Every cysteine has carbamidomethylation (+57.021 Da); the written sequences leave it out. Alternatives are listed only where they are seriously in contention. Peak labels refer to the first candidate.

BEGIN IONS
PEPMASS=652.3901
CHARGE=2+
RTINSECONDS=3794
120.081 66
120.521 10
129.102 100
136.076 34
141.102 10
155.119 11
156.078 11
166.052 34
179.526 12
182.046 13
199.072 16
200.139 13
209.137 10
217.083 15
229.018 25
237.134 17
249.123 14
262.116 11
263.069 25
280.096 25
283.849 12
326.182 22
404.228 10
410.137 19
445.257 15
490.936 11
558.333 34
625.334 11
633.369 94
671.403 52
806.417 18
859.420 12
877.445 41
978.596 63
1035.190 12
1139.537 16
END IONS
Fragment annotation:
- y(3), 326.182
- y(6), 633.369
- b(2), 200.139
- b(7), 671.403
- b(10), 978.596
- int PPLH, 445.257
Putative peptide: KASLASLPPLHVA (90%)
Mods: none; Formula: C60H102N16O16; Monoisotopic mass: 1302.7660 Da; Organism: Homo sapiens

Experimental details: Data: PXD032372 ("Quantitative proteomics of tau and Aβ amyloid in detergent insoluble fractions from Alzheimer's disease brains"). In terms of species, the sample is from Homo sapiens. The sample: material: frontal cortex; clinical group: Alzheimer's disease. The protease used was Lys-N. Setup: Orbitrap Eclipse, HCD.